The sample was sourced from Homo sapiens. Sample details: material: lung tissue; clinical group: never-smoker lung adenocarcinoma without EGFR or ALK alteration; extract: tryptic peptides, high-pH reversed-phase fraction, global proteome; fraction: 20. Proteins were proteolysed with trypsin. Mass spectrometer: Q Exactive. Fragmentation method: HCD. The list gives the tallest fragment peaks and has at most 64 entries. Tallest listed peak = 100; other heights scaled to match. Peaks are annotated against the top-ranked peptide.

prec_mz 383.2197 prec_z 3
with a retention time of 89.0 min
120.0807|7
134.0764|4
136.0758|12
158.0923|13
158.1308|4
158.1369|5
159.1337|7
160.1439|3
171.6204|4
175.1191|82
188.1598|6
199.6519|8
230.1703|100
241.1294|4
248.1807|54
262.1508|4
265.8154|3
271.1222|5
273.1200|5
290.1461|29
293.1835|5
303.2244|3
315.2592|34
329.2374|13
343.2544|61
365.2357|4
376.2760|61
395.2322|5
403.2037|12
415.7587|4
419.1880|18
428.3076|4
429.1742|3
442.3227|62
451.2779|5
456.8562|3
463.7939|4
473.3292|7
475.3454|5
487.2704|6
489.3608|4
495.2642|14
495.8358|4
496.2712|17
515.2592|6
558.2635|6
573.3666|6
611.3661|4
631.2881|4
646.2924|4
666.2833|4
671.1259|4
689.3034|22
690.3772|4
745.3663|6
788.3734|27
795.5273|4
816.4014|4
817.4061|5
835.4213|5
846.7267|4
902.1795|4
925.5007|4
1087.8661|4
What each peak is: y1-NH3 at 158.0923, y1 at 175.1191, tag ion at 230.1703, y2-NH3 at 273.1200, y2 at 290.1461, a1 at 315.2592, b1 at 343.2544, b4^2 at 365.2357, y6^2 at 403.2037, y3 at 419.1880, b2 at 442.3227, b6^2 at 487.2704, y4-NH3 at 558.2635, b3 at 573.3666, y5-NH3 at 689.3034, y6-NH3 at 788.3734
Call: (tmt)-IVMREDR (98%)
Mods: a TMT 6/10/11-plex tag on the N-terminus; Molecular formula: C45[13C]4H87N14[15N]O14S; Precursor error: -0.8 ppm; From protein: Coagulation factor XIII A chain (F13A1, P00488); Protein positions: 135-141; Stretches of unproven order: none